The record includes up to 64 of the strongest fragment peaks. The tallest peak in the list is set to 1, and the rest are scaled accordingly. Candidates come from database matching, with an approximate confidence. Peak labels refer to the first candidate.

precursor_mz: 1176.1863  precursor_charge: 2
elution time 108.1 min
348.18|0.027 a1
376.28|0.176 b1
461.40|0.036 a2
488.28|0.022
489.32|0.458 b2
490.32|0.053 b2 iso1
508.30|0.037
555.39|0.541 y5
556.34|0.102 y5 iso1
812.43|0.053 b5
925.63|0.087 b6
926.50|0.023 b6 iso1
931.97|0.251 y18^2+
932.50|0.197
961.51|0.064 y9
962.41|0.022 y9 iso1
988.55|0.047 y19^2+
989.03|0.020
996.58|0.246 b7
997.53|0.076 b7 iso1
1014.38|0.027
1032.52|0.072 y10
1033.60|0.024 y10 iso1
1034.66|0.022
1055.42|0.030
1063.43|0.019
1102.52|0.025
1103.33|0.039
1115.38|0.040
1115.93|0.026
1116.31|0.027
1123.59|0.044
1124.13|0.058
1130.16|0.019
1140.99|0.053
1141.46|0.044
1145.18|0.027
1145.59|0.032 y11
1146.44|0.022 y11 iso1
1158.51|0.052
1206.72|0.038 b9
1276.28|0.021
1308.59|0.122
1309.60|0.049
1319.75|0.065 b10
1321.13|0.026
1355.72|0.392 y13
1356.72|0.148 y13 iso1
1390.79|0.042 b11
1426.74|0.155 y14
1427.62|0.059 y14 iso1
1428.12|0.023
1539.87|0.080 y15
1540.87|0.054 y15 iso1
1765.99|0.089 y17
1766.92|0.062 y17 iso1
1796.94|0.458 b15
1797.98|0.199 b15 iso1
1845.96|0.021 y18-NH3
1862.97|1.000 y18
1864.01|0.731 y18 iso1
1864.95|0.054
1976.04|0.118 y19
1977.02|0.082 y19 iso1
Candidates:
  (+304.21)-ALPPELAPLLAGSFDPALVR - very strong
Modified residues: a TMTpro tag on the N-terminus; Calculated mass: 2350.3585 Da; Mass error: -0.2 ppm; Matched intensity: 85%; Bond coverage: 10 of 19; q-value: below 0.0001; From protein: Sulfotransferase (KY5_0676, A0A291Q2K0); Taxon: Streptomyces formicae; Residues whose order the peaks leave open: P4-E5, P8-L9, G12-D15, P16-R20

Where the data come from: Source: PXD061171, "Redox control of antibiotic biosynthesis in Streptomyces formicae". The biological material was derived from Streptomyces formicae. Sample conditions: material: whole-cell biomass; medium: SFM agar; time: 5 days growth. Digestion of the proteins employed trypsin. The measurements used Orbitrap Eclipse as the mass spectrometer and CID for fragmentation. Fragment m/z values are accurate only to about 0.5.